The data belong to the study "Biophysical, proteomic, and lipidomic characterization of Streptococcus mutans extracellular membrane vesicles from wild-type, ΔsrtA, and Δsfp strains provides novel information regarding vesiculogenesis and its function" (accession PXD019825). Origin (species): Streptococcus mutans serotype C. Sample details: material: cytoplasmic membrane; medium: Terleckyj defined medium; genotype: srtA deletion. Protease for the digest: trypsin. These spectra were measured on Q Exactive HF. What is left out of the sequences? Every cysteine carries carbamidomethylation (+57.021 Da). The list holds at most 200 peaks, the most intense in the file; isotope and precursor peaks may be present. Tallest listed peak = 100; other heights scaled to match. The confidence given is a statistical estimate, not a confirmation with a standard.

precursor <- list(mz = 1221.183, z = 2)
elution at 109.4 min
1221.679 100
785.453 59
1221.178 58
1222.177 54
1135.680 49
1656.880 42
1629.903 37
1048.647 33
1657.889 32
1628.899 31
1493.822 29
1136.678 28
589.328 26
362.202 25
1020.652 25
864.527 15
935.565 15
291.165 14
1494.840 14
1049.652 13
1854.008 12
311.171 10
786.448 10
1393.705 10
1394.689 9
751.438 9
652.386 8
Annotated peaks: [(291.165, "y3"), (311.171, "PVN internal"), (362.202, "y4"), (589.328, "y6"), (751.438, "b7"), (785.453, "y8"), (864.527, "b8"), (935.565, "b9"), (1020.652, "a10"), (1048.647, "b10"), (1049.652, "b10 M+1"), (1135.680, "b11"), (1136.678, "b11 M+1"), (1221.178, "parent++"), (1221.679, "parent++ M+1"), (1222.177, "parent++ M+2"), (1393.705, "y13")]
Assignment: REPVGLVLAISPFNYPVNLAGSK (prob. 0.99)
Matched intensity: 71%
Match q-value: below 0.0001
Species: Streptococcus mutans
Observed mass: 2440.351 Da
Order taken from the database: R1-V7, P12-Y15, P16-V17, N18-L19, G21-K23